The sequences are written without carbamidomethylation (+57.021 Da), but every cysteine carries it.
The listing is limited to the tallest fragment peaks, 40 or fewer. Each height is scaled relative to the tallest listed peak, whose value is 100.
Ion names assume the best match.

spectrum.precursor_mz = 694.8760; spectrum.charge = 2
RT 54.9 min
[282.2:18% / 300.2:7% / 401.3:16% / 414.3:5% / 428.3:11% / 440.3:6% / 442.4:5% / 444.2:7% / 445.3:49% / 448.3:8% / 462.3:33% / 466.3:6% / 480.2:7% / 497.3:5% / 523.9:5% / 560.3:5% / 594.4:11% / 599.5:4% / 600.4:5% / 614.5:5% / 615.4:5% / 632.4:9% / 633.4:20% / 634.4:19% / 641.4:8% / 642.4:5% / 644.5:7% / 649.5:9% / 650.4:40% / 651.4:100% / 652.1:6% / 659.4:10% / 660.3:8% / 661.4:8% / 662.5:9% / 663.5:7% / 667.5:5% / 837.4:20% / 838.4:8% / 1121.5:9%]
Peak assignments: 837.4 -> y7+, 644.5 -> y11++, 649.5 -> b6+, 1121.5 -> b10+, 632.4 -> b6-NH3+, 838.4 -> y7+ iso1
Likeliest peptide: TAQNHPMLVELK(+8)
ID confidence: doubtful
Other candidates: ERREAPRPYSK - doubtful

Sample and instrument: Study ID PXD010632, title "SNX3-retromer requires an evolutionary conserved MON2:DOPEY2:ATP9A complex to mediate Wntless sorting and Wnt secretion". Organism: Homo sapiens. Cleavage enzyme: trypsin. Setup: LTQ Orbitrap Velos, CID. Fragments were measured at unit resolution, so match them within 0.5 m/z.